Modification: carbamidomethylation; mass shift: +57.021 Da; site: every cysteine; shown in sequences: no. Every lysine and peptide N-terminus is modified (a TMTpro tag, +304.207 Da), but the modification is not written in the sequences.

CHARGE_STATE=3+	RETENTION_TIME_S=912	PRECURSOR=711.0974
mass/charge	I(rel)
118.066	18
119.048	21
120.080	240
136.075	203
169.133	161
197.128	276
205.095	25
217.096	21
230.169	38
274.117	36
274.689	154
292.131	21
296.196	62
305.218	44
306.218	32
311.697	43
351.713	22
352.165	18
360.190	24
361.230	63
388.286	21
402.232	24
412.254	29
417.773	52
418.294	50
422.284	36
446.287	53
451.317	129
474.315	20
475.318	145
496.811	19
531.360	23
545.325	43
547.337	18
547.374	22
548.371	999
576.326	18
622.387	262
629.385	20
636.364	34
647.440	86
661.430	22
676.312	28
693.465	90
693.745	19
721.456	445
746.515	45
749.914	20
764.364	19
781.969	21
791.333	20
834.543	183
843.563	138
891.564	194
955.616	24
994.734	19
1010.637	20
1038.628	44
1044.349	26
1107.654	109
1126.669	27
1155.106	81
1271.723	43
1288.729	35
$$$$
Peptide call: GIFVIGFSYPVVPK
P(correct): 0.99
Other contenders: none found
PTMs: only the fixed ones; Formula: C93[13C]14H165N17[15N]4O23; Monoisotopic mass: 2130.2738 Da; Precursor mass error: -1.6 ppm; Bonds covered: 11 of 13; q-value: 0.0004; Protein match: 2-amino-3-ketobutyrate coenzyme A ligase, mitochondrial (GCAT, O75600); Protein positions: 370-383; Stretches of unproven order: G1-I2, S8-Y9
Peaks accounted for: {"120.080": "imm. F", "136.075": "imm. Y", "169.133": "internal PV-28", "197.128": "internal PV", "205.095": "internal GF", "274.117": "internal GFS-18", "274.689": "y2(2+)", "292.131": "internal GFS", "296.196": "internal PVV", "360.190": "internal YPV", "422.284": "y5(2+)", "451.317": "y1", "475.318": "b2", "547.337": "y7(2+)", "548.371": "y2", "622.387": "b3", "647.440": "y3", "693.465": "a4", "721.456": "b4", "746.515": "y4", "834.543": "b5", "843.563": "y5", "891.564": "b6", "1010.637": "a7", "1038.628": "b7", "1107.654": "b8-18", "1288.729": "b9"}

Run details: Species of origin: Homo sapiens. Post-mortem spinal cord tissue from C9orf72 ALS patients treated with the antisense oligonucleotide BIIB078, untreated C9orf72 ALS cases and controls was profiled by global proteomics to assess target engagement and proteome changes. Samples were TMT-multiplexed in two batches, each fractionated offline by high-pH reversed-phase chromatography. Sample details: run type: fraction series; material: spinal cord tissue; extract: high-pH reversed-phase peptide fraction; fraction: 62. Digest: trypsin. Acquired on Orbitrap Astral with HCD.